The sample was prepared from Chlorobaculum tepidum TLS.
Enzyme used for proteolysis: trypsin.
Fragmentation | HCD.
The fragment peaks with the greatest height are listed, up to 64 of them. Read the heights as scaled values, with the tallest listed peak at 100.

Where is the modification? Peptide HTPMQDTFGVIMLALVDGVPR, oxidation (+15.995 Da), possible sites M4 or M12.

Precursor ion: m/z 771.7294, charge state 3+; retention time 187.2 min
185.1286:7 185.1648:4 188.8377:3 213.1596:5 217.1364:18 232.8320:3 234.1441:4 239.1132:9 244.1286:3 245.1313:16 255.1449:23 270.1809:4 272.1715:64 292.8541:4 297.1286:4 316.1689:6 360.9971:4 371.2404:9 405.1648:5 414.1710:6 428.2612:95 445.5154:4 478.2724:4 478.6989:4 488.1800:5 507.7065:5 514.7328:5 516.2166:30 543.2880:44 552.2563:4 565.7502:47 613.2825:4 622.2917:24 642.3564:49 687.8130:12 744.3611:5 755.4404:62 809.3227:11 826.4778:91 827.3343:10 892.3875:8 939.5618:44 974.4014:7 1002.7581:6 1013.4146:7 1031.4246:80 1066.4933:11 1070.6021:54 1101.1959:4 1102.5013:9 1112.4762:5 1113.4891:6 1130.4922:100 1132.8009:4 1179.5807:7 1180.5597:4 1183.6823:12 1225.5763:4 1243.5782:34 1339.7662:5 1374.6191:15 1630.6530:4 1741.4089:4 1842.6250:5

The modified site is M4, giving HTPM[+15.9949]QDTFGVIMLALVDGVPR. The fragment evidence, b9 at 1031.4246, y10 at 1070.6021 and b10 at 1130.4922, agrees with M4 but not with M12.

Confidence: high, 99%
Matched peaks:
int(LA) 185.1286
int(VI-CO) 185.1648
int(VI) 213.1596
int(IM-CO) 217.1364
b2 239.1132
int(IM) 245.1313
y2-NH3 255.1449
int(GVI) 270.1809
y2 272.1715
b5-H2O 2+ 297.1286
int(MLA) 316.1689
y3 371.2404
b7-H2O 2+ 405.1648
b7 2+ 414.1710
y4 428.2612
b8-H2O 2+ 478.6989
int(PM[+15.9949]QD) 488.1800
b9-NH3 2+ 507.7065
b9 2+ 516.2166
y5 543.2880
b10 2+ 565.7502
b11-H2O 2+ 613.2825
b11 2+ 622.2917
y6 642.3564
b12 2+ 687.8130
b13 2+ 744.3611
y7 755.4404
b7-H2O 809.3227
y8 826.4778
b7 827.3343
y9 939.5618
b8 974.4014
b9-H2O 1013.4146
b9 1031.4246
b10-CH4SO 1066.4933
y10 1070.6021
a10 1102.5013
b10-H2O 1112.4762
b10-H2O isotope 1113.4891
b10 1130.4922
b11-CH4SO 1179.5807
y11 1183.6823
b11-H2O 1225.5763
b11 1243.5782
y13 1339.7662
b12 1374.6191